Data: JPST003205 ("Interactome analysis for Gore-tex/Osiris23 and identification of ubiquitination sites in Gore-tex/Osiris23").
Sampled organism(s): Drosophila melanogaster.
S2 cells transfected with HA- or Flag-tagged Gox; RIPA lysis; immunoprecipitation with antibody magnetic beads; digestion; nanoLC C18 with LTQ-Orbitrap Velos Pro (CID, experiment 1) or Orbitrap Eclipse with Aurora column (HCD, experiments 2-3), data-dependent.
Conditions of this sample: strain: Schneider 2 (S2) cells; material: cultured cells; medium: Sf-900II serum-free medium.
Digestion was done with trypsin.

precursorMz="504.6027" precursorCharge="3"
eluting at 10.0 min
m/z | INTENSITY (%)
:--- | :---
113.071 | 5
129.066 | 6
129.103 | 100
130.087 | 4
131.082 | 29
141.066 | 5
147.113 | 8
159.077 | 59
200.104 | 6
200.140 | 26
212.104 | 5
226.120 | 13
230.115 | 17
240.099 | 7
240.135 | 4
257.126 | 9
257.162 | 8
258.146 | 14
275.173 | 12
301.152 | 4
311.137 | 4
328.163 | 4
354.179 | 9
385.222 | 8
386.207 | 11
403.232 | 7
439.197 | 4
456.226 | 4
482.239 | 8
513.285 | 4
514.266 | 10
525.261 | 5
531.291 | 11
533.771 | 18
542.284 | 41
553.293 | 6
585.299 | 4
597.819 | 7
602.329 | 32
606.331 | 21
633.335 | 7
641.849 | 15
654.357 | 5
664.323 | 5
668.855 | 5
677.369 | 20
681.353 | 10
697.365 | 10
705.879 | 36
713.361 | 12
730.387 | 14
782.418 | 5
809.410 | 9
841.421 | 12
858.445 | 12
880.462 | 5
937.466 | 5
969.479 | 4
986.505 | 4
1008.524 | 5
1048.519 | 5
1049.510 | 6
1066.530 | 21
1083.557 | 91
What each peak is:
m/z 129.066: int GA
m/z 129.103: y1-H2O+
m/z 130.087: y1-NH3+
m/z 131.082: a2+
m/z 141.066: b2-H2O+
m/z 147.113: y1+
m/z 159.077: b2+
m/z 200.104: int QA
m/z 200.140: int AK
m/z 212.104: b3-H2O+
m/z 226.120: int PQ
m/z 230.115: b3+
m/z 257.126: int QQ
m/z 257.162: y2-H2O+
m/z 258.146: y2-NH3+
m/z 275.173: y2+
m/z 301.152: b4+
m/z 328.163: int QQA
m/z 354.179: int PQQ
m/z 385.222: y3-H2O+
m/z 386.207: y3-NH3+
m/z 403.232: y3+
m/z 456.226: int QQQA
m/z 482.239: int PQQQ
m/z 514.266: y4-NH3+
m/z 531.291: y4+
m/z 533.771: y9-NH3++
m/z 542.284: y9++
m/z 585.299: y5-NH3+
m/z 597.819: y10-NH3++
m/z 602.329: y5+
m/z 606.331: y10++
m/z 633.335: y11-NH3++
m/z 641.849: y11++
m/z 654.357: b7+
m/z 668.855: y12-NH3++
m/z 677.369: y12++
m/z 697.365: y13-NH3++
m/z 705.879: y13++
m/z 713.361: y6-NH3+
m/z 730.387: y6+
m/z 782.418: b8+
m/z 841.421: y7-NH3+
m/z 858.445: y7+
m/z 969.479: y8-NH3+
m/z 986.505: y8+
m/z 1066.530: y9-NH3+
m/z 1083.557: y9+
Plausible peptides:
#1 TGAAKPQQQAQQQK: 99%
Chemical formula: C62H106N22O22
Monoisotopic mass: 1510.7852 Da
Matched intensity: 90%
Bond coverage: 13 of 13
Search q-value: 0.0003
Protein: Elongation factor 1-gamma (eEF1gamma, Q9NJH0)
Location: 224-237
Taxon: Drosophila melanogaster
Precursor neutral mass: 1510.786 Da
Stretches of unproven order: none